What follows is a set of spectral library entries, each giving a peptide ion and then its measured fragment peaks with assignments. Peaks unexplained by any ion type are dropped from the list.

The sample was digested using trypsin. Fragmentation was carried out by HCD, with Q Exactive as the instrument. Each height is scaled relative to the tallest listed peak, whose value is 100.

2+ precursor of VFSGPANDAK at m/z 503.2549
120.08	100	F immonium
129.10	37	y(1)-H2O
147.11	9	y(1)
218.15	14	y(2)
219.15	83	a(2)
247.14	16	b(2)
283.14	4	int(PAN)
301.11	6	int(AND)
308.16	7	y(6)²⁺
333.18	6	y(3)
398.17	8	int(PAND)
447.22	8	y(4)
469.20	3	int(PANDA)
518.26	4	y(5)
598.29	4	y(6)-NH3
615.31	23	y(6)
672.33	21	y(7)
741.35	4	y(8)-H2O
742.33	4	y(8)-NH3
759.36	66	y(8)
906.43	10	y(9)
Confidence: 99%

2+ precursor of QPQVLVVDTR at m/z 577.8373
175.12	39	y(1)
208.11	26	b(2)-H2O
276.17	100	y(2)
337.15	43	b(3)-NH3
391.20	10	y(3)
436.22	16	b(4)-NH3
490.26	13	y(4)
568.83	19	prec-H2O²⁺
589.33	23	y(5)
702.41	25	y(6)
861.48	22	b(8)-H2O
929.55	12	y(8)
Confidence: 90%

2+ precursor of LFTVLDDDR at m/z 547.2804
120.08	100	F immonium
158.09	12	y(1)-NH3
173.13	21	int(TV-CO)
175.12	45	y(1)
183.11	9	int(TV-H2O)
201.12	20	int(TV)
233.17	63	a(2)
261.16	26	b(2)
290.15	45	y(2)
344.20	16	b(3)-H2O
362.21	7	b(3)
405.17	16	y(3)
481.73	6	y(8)-H2O²⁺
520.20	21	y(4)
633.28	48	y(5)
732.35	34	y(6)
833.40	76	y(7)
980.48	10	y(8)
Confidence: 99%

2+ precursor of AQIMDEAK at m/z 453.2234
129.10	100	y(1)-H2O
130.09	12	y(1)-NH3
147.11	21	y(1)
183.08	18	b(2)-NH3
200.10	28	b(2)
201.12	8	y(2)-NH3
218.15	14	y(2)
329.18	8	y(3)-H2O
462.22	9	y(4)
593.26	17	y(5)
706.35	26	y(6)
817.37	7	y(7)-NH3
Confidence: 99%

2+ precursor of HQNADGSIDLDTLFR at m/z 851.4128
110.07	100	H immonium
120.08	4	F immonium
158.09	3	y(1)-NH3
175.12	17	y(1)
243.11	5	int(QN)
248.11	16	b(2)-H2O
249.10	39	b(2)-NH3
266.12	57	b(2)
305.16	5	y(2)-NH3
314.15	3	int(QNA)
322.19	5	y(2)
344.15	3	int(DLD)
362.16	17	b(3)-H2O
363.14	5	b(3)-NH3
380.17	8	b(3)
423.21	2	a(4)
435.27	4	y(3)
451.21	8	b(4)
536.32	49	y(4)
566.23	13	b(5)
651.35	7	y(5)
710.28	2	b(7)
764.43	33	y(6)
773.88	7	y(14)-H2O²⁺
823.37	2	b(8)
842.41	5	prec-H2O²⁺
842.91	9	prec-NH3²⁺
879.46	15	y(7)
938.40	6	b(9)
992.54	8	y(8)
1079.58	6	y(9)
1136.60	35	y(10)
1166.51	3	b(11)
1251.62	14	y(11)
1322.66	16	y(12)
1419.68	7	y(13)-NH3
1436.70	35	y(13)
1546.76	2	y(14)-H2O
1547.74	7	y(14)-NH3
1564.76	5	y(14)
Confidence: 99%